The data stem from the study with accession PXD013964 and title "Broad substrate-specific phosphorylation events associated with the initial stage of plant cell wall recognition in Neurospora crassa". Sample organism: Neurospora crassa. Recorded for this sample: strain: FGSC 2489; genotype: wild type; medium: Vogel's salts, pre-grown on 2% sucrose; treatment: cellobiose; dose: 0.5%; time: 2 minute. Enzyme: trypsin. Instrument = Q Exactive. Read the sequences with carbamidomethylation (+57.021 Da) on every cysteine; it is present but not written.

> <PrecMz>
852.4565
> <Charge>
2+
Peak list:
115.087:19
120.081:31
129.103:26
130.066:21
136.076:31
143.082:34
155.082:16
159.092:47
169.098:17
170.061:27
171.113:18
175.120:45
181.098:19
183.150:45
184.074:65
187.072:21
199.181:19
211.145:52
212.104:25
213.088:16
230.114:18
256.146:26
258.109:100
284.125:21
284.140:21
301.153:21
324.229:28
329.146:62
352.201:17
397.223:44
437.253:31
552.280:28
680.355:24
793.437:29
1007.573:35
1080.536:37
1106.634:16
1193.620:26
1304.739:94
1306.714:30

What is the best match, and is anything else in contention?
* AADAAPTVTLLWAFTR, confident, 99%

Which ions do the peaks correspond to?
a2	115.087
Imm-F	120.081
b2	143.082
Imm-W	159.092
AP internal	169.098
y1	175.120
AD internal	187.072
a3	230.114
b3	258.109
a4	301.153
b4	329.146
y5	680.355
y6	793.437
y8	1007.573
y9	1106.634
y11	1304.739

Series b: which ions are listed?
b2, b3 and b4.